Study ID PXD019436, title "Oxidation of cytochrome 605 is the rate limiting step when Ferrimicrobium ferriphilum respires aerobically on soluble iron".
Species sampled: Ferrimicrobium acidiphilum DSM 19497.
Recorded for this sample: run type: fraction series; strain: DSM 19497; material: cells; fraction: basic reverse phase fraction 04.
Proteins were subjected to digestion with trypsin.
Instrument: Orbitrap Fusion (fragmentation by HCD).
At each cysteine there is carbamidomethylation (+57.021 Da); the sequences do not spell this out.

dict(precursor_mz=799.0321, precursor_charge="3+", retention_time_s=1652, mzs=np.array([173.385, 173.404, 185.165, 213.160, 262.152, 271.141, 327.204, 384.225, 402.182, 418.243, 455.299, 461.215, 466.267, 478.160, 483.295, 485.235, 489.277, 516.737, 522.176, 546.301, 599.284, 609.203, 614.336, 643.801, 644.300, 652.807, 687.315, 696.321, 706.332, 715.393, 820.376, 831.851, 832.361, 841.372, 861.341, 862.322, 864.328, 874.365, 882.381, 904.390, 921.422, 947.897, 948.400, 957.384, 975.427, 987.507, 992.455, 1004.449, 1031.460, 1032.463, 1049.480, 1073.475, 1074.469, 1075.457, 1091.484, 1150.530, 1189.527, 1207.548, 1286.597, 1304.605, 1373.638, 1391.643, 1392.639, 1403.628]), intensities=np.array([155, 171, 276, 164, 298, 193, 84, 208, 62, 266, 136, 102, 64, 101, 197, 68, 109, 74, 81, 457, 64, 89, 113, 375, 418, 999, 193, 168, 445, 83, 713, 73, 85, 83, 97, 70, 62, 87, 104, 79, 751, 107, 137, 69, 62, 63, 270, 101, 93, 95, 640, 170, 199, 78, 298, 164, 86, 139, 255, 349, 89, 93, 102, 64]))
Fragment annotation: 262.152: y2, 418.243: y4, 489.277: y5, 546.301: y6, 706.332: y7, 820.376: y8, 921.422: y9, 461.215: y9++, 992.455: y10, 1049.480: y11, 1150.530: y12, 1207.548: y13, 1304.605: y14, 652.807: y14++, 1391.643: y15, 696.321: y15++, 213.160: b2, 327.204: b3, 384.225: b4, 483.295: b5, 614.336: b6, 1004.449: b9, 1091.484: b10, 1403.628: b14, 402.182: y8-NH3++, 904.390: y9-NH3, 975.427: y10-NH3, 1031.460: y11-H2O, 1032.463: y11-NH3, 516.737: y11-NH3++, 1286.597: y14-H2O, 643.801: y14-H2O++, 644.300: y14-NH3++, 1373.638: y15-H2O, 687.315: y15-H2O++, 831.851: y17-H2O++, 882.381: y18-H2O++, 947.897: y19-H2O++, 948.400: y19-NH3++, 466.267: b5-NH3, 1073.475: b10-H2O, 1074.469: b10-NH3, 185.165: a2, 455.299: a5, 271.141: int VNG, 478.160: int TCES, 485.235: int PGTGAT, 1392.639: y15 isotope
Peptide call: LVNGVMTCESPGTGATNCGAGVSR
Est. probability: 99%
Other possibilities: -
Mods: only the fixed ones; Elemental formula: C94H159N31O36S3; Share of listed intensity explained: 88%; Bond coverage: 18 of 23; Neutral mass: 2394.074 Da; Order taken from the database: L1-V2, T7-E9, G21-V22, S23-R24